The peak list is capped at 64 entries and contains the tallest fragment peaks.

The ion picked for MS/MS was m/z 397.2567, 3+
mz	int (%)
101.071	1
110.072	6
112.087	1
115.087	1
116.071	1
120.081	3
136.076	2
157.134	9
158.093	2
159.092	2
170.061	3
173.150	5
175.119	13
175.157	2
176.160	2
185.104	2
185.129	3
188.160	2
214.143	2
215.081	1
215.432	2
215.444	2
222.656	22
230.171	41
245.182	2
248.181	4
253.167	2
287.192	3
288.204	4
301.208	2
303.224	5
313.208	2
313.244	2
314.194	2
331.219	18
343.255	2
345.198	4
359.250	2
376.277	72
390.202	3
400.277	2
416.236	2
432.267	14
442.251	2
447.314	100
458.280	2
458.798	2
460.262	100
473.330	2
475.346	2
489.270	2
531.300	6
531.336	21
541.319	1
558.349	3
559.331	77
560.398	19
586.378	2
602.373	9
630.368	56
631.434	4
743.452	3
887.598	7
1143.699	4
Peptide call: (+229.16)-TEVALAK(+229.16)
Confidence in the match: 0.98
Modified residues: a TMT 6/10/11-plex tag on the N-terminus and a TMT 6/10/11-plex tag on K7
Molecular formula: C48[13C]8H98N10[15N]2O15
Mass error: -0.1 ppm
Intensity explained: 79%
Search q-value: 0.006
Source protein: Microtubule-associated protein 4 (MAP4, P27816)
Organism: Homo sapiens
Observed mass: 1188.748 Da
Order not fixed by the main ion series: none
Assignments: 157.134 [int. AL-CO], 185.129 [int. AL], 230.171 [intact tag], 303.224 [a1], 331.219 [b1], 359.250 [y1-NH3], 376.277 [y1], 432.267 [a2], 442.251 [b2-H2O], 447.314 [y2], 460.262 [b2], 531.336 [a3], 541.319 [b3-H2O], 559.331 [b3], 560.398 [y3], 602.373 [a4], 630.368 [b4], 631.434 [y4], 743.452 [b5]

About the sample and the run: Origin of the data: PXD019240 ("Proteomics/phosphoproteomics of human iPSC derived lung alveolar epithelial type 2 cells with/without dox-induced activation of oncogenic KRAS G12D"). The biological source of the sample is Homo sapiens. The sample: strain: iPSC line with NKX2-1 GFP and SFTPC tdTomato reporters; material: iPSC-derived alveolar epithelial type 2 cells; genotype: doxycycline-inducible KRAS G12D in AAVS1; extract: whole proteome; tmt mix: doxycycline vs vehicle. Enzyme used for proteolysis: trypsin. Spectra were acquired on Q Exactive HF-X. Fragment m/z values are singly charged equivalents where a charge could be assigned, and as recorded otherwise.